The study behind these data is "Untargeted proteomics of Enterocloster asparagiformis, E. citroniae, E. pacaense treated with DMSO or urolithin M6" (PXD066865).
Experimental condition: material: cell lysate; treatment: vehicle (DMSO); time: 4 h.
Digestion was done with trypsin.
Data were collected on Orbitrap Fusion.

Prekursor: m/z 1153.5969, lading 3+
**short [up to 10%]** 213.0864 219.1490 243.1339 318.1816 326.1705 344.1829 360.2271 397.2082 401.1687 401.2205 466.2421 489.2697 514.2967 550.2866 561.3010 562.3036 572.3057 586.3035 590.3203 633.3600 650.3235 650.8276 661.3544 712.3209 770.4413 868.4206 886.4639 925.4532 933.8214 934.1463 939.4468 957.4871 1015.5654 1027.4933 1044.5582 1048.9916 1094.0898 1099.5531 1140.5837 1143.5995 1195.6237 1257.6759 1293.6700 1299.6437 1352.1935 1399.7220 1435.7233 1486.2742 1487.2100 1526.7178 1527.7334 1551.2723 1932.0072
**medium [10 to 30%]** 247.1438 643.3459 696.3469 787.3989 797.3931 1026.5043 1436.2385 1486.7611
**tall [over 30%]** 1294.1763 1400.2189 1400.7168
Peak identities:
561.30 → y4
787.40 → y6
886.46 → y7
1143.60 → y9
572.31 → y9++
1293.67 → y24++
1399.72 → y26++
247.14 → b2
360.23 → b3
489.27 → b4
590.32 → b5
661.35 → b6
643.35 → b6-H2O
219.15 → a2
633.36 → a6
326.17 → int(VPE)
344.18 → int(LET)
401.17 → int(DPTS)
Hits: {"FVLETAPDPTSDVGVAGAQAYILEKVPEWVEK": "90%"}
Modifications: none | Theoretical neutral mass: 3457.7657 Da | Mass error: +0.9 ppm | Share of listed intensity explained: 23% | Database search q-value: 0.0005